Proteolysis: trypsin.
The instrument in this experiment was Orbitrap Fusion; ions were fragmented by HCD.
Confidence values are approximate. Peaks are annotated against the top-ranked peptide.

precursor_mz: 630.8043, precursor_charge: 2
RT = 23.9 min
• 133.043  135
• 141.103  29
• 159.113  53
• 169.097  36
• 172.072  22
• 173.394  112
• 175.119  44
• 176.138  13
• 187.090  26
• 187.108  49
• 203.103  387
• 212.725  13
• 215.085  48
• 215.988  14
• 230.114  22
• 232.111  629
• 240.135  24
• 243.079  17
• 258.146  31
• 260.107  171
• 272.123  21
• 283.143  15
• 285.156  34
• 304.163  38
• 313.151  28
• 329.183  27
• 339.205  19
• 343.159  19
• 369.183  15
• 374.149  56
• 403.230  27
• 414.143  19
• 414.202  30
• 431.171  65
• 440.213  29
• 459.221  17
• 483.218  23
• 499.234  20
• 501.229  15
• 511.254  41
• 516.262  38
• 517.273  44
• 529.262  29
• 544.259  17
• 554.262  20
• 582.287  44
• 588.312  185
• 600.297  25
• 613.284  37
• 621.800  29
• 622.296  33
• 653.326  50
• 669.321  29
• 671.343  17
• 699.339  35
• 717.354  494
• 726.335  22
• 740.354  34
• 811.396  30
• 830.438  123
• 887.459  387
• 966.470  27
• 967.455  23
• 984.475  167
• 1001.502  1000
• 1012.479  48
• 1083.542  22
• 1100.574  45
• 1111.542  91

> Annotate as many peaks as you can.
| m/z | ion |
|---|---|
| 133.043 | a1 |
| 172.072 | internal-NG |
| 175.119 | y1 |
| 232.111 | a2 |
| 260.107 | b2 |
| 285.156 | internal-NGI |
| 304.163 | y2 |
| 343.159 | internal-NVE |
| 374.149 | b3 |
| 403.230 | y3 |
| 414.143 | b4-NH3 |
| 431.171 | b4 |
| 516.262 | a5 |
| 517.273 | y4 |
| 544.259 | b5 |
| 588.312 | y5 |
| 621.800 | prec-H2O 2+ |
| 622.296 | prec-NH3 2+ |
| 699.339 | y6-H2O |
| 717.354 | y6 |
| 830.438 | y7 |
| 887.459 | y8 |
| 984.475 | y9-NH3 |
| 1001.502 | y9 |
| 1083.542 | y10-NH3 |
| 1100.574 | y10 |

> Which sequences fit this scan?
C(cam)VNGIEANVER
Certainty: 99%